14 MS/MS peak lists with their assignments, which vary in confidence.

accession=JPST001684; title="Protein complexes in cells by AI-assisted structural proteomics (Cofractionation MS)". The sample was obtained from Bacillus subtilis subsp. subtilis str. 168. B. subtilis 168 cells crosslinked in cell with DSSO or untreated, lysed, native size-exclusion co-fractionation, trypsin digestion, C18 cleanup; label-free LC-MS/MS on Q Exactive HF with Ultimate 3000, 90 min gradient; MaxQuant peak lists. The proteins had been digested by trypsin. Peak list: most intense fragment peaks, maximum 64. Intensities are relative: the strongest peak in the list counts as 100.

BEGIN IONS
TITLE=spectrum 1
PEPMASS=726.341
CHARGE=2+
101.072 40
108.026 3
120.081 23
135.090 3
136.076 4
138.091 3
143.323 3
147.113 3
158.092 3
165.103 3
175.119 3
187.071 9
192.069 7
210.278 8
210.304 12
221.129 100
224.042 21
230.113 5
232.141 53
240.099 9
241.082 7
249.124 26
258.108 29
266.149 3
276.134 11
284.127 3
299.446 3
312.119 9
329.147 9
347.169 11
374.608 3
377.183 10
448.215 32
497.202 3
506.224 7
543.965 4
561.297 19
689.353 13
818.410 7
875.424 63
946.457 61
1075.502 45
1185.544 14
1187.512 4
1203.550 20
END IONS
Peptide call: TFQEAGEQITDGR, probability 99%
Elemental formula: C60H94N18O24; From protein: ATP-dependent helicase/deoxyribonuclease subunit B (addB, P23477); Species: Bacillus subtilis
Peaks accounted for: 101.072 imm(Q), 120.081 imm(F), 158.092 y1-NH3, 175.119 y1, 187.071 int. GE, 221.129 a2, 230.113 int. QE-CO, 232.141 y2, 240.099 int. QE-H2O, 249.124 b2, 258.108 int. QE, 276.134 int. FQ, 329.147 int. QEA, 347.169 y3, 377.183 b3, 448.215 y4, 506.224 b4, 561.297 y5, 689.353 y6, 818.410 y7, 875.424 y8, 946.457 y9, 1075.502 y10, 1185.544 y11-H2O, 1203.550 y11

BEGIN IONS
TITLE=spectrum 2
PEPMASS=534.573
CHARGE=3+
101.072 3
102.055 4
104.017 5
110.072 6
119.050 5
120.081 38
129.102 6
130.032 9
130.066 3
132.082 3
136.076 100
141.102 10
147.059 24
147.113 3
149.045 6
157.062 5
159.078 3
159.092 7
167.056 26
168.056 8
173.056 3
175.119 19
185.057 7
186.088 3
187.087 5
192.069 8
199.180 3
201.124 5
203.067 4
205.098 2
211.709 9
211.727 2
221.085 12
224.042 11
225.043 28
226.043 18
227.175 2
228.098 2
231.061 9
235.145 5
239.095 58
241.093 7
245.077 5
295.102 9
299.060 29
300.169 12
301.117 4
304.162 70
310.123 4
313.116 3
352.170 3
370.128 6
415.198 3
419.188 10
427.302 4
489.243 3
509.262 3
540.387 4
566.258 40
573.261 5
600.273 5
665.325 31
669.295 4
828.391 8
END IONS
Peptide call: LWDGQC[+71.0371]YVFDER, probability 90%
From protein: tRNA uridine(34) hydroxylase (trhO, O31457); Species: Bacillus subtilis
Peaks accounted for: 101.072 imm(Q), 102.055 imm(E), 120.081 imm(F), 136.076 imm(Y), 159.092 imm(W), 173.056 int. DG, 175.119 y1, 186.088 int. GQ, 245.077 int. DE, 300.169 b2, 301.117 int. DGQ, 304.162 y2, 415.198 b3, 419.188 y3, 566.258 y4, 600.273 b5, 665.325 y5, 828.391 y6

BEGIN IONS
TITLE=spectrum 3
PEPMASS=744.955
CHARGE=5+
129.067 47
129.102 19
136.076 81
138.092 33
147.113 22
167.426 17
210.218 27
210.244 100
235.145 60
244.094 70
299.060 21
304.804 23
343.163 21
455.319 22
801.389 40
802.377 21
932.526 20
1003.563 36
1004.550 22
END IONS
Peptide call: GADVYVTGDLYFHVAHDAMM(+15.99)LGLNVVDPGHYAEK, probability 35%; else GADVYVTGDLYFHVAHDAM(+15.99)MLGLNVVDPGHYAEK, probability 25%
Peaks accounted for (first sequence): 129.067 b2, 129.102 y1-H2O, 136.076 imm(Y), 147.113 y1, 244.094 b3, 343.163 b4, 801.389 y7

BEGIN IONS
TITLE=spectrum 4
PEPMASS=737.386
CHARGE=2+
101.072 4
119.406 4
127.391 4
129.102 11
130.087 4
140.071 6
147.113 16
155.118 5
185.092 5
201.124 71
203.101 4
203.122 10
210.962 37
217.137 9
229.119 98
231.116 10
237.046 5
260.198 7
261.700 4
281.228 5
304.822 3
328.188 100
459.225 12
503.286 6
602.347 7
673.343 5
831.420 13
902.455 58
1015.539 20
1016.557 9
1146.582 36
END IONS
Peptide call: DLVMIANDVNEIK, probability 99%
Elemental formula: C63H108N16O22S; From protein: DNA polymerase III PolC-type (polC, P13267); Species: Bacillus subtilis
Peaks accounted for: 129.102 y1-H2O, 130.087 y1-NH3, 147.113 y1, 201.124 a2, 203.122 int. VM-CO, 229.119 b2, 231.116 int. VM, 260.198 y2, 328.188 b3, 459.225 b4, 503.286 y4, 602.347 y5, 831.420 y7, 902.455 y8, 1015.539 y9, 1146.582 y10

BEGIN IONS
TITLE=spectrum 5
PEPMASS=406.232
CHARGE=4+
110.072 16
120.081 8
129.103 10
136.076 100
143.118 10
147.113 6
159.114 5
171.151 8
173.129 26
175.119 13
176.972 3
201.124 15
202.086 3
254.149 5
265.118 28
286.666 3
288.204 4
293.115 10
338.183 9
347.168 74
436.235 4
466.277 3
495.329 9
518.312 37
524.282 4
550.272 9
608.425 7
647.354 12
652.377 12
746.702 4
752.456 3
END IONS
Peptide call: SIHYVATVVSVYRK, probability 90%
Elemental formula: C75H120N20O20; From protein: tRNA hydroxylation protein P1 (trhP1, O32034); Species: Bacillus subtilis
Peaks accounted for: 110.072 imm(H), 129.103 y1-H2O, 136.076 imm(Y), 147.113 y1, 173.129 a2, 201.124 b2, 338.183 b3, 436.235 b8++, 466.277 y3, 652.377 y5

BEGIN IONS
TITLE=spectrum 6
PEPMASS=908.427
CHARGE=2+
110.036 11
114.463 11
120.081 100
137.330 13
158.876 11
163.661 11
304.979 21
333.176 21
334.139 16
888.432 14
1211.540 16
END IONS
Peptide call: SAFGELEQYEVMVDAK, probability 60%
Peaks accounted for: 120.081 imm(F), 333.176 y3, 334.139 int. FGE, 1211.540 y10

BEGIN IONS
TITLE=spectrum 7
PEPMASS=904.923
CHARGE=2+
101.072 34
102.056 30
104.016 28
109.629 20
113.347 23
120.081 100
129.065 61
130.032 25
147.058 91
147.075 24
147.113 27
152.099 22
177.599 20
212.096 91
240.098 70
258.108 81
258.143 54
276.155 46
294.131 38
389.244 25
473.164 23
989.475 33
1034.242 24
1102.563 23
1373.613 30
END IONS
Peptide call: EQFC[+71.0371]QLEDEQVIEK, probability 90%
From protein: RNA polymerase sigma-H factor (sigH, P17869); Species: Bacillus subtilis
Peaks accounted for: 101.072 imm(Q), 102.056 a1, 120.081 imm(F), 147.113 y1, 240.098 b2-H2O, 258.108 b2, 258.143 y2-H2O, 276.155 y2, 989.475 y8, 1102.563 y9

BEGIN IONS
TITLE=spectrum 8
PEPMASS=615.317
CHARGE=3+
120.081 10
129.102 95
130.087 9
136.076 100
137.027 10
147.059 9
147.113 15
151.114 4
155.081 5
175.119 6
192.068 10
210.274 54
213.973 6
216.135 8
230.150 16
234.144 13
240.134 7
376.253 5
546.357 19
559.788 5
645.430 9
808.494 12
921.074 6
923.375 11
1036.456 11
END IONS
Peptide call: TNFRDDC[+71.0371]LYVGITKK, probability 90%
From protein: NAD kinase 2 (nadK2, O34934); Species: Bacillus subtilis
Peaks accounted for: 120.081 imm(F), 129.102 y1-H2O, 130.087 y1-NH3, 136.076 imm(Y), 147.113 y1, 230.150 int. TK, 376.253 y3, 546.357 y5, 645.430 y6, 808.494 y7, 923.375 b7, 1036.456 b8

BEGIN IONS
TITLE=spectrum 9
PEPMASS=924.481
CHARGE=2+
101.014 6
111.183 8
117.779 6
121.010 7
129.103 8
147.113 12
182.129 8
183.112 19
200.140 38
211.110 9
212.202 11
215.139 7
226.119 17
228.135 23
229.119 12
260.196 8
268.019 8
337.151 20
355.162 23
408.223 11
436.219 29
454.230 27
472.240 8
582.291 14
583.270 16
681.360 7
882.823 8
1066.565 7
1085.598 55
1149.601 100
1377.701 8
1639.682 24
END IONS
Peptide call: QVGSVEVPQEAFM(+15.99)AVLK, probability 90%
Elemental formula: C82H134N20O26S; From protein: Elongation factor 4 (lepA, P37949); Species: Bacillus subtilis
Peaks accounted for: 129.103 y1-H2O, 147.113 y1, 200.140 a2, 211.110 b2-NH3, 226.119 int. PQ, 228.135 b2, 229.119 int. VE, 260.196 y2, 355.162 b4-NH3, 454.230 b5-NH3, 582.291 b6-H2O, 583.270 b6-NH3, 681.360 b7-H2O, 1085.598 y10-CH4SO, 1149.601 y10, 1377.701 y12

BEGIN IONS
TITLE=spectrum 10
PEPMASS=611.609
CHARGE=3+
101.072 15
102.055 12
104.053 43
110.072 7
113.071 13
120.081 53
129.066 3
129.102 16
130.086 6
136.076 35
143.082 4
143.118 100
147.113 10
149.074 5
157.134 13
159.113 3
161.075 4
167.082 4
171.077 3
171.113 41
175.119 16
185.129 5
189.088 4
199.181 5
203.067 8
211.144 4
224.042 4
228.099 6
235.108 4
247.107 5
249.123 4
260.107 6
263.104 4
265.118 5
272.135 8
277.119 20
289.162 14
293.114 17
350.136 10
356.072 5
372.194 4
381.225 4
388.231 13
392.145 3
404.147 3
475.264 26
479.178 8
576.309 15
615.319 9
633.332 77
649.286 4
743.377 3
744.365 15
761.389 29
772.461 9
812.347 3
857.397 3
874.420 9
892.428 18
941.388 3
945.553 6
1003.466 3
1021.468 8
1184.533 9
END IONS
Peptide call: AVSDFEYEMQGTSVNR, probability 99%
Elemental formula: C77H117N21O29S; From protein: Phosphopantetheine adenylyltransferase (coaD, O34797); Species: Bacillus subtilis
Peaks accounted for: 101.072 imm(Q), 102.055 imm(E), 104.053 imm(M), 120.081 imm(F), 136.076 imm(Y), 143.118 a2, 171.077 int. TS-H2O, 171.113 b2, 175.119 y1, 189.088 int. TS, 203.067 int. SD, 235.108 int. DF-CO, 249.123 int. FE-CO, 260.107 int. MQ, 263.104 int. DF, 265.118 int. EY-CO, 272.135 y2-NH3, 277.119 int. FE, 289.162 y2, 293.114 int. EY, 350.136 int. SDF, 372.194 y7-H2O++, 388.231 y3, 392.145 int. DFE, 475.264 y4, 479.178 int. SDFE, 576.309 y5, 615.319 y6-H2O, 633.332 y6, 649.286 b6, 743.377 y7-H2O, 744.365 y7-NH3, 761.389 y7, 812.347 b7, 874.420 y8-H2O, 892.428 y8, 941.388 b8, 1003.466 y9-H2O, 1021.468 y9, 1184.533 y10

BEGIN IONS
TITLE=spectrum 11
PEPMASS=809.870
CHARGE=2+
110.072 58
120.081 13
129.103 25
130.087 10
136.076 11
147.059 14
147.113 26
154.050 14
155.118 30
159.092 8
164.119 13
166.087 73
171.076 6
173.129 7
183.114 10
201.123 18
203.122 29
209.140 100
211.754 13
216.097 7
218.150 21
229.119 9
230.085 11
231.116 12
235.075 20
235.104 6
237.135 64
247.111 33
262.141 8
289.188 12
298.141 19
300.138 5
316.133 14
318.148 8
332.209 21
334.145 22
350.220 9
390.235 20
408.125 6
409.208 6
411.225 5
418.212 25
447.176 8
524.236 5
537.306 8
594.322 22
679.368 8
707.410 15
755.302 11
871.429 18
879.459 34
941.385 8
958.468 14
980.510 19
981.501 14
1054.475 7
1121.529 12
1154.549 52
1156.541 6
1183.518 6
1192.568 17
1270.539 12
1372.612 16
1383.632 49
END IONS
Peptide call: VM[+15.9949]SMC[+71.0371]TGDLGFTAAK, probability 90%
From protein: Serine--tRNA ligase (serS, P37464); Species: Bacillus subtilis
Peaks accounted for: 120.081 imm(F), 129.103 y1-H2O, 130.087 y1-NH3, 147.113 y1, 183.114 b2-CH4SO, 201.123 y2-NH3, 218.150 y2, 247.111 b2, 289.188 y3, 316.133 b3-H2O, 334.145 b3, 390.235 y4, 447.176 b4-H2O, 537.306 y5, 594.322 y6, 707.410 y7, 879.459 y9, 980.510 y10, 1154.549 y11, 1372.612 y13

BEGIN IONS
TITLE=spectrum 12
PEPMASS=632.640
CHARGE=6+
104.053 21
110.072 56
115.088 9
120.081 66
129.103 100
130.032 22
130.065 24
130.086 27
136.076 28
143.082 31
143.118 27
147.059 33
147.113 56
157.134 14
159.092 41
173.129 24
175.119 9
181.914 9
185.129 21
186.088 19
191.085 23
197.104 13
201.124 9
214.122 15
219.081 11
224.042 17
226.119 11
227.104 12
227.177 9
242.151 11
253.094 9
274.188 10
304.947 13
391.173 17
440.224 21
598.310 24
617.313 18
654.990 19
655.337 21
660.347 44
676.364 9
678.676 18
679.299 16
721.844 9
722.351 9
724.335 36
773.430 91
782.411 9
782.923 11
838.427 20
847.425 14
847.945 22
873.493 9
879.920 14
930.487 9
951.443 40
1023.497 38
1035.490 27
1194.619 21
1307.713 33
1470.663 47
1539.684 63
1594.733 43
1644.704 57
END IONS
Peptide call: GRPEWDDSERELC[+71.0371]LAAALLHDLGHGPFSHSFEK, probability 90%
From protein: Uncharacterized protein YwfO (ywfO, P39651); Species: Bacillus subtilis
Peaks accounted for: 110.072 imm(H), 120.081 imm(F), 129.103 y1-H2O, 130.086 y1-NH3, 147.113 y1, 159.092 imm(W), 197.104 b2-NH3, 440.224 b4, 654.990 y18+++, 678.676 y19+++, 679.299 b11++, 1035.490 y9, 1470.663 b12, 1594.733 y14, 1644.704 b13

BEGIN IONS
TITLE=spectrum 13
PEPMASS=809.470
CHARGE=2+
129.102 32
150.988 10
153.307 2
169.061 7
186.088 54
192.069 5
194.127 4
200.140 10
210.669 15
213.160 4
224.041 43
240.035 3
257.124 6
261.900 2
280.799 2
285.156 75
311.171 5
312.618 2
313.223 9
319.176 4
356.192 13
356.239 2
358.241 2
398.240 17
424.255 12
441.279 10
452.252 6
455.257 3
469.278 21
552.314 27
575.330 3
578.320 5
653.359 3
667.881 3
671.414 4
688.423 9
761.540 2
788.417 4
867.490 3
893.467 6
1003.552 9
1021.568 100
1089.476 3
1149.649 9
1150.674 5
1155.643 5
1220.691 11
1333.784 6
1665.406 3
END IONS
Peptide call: unidentified

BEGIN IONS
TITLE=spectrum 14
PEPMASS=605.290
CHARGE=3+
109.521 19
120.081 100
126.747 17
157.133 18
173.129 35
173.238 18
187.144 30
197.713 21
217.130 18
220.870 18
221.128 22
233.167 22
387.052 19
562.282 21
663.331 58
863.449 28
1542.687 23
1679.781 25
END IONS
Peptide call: EMTFEEIASITTENAK, probability 60%
Peaks accounted for: 120.081 imm(F), 562.282 y5, 663.331 y6, 863.449 y8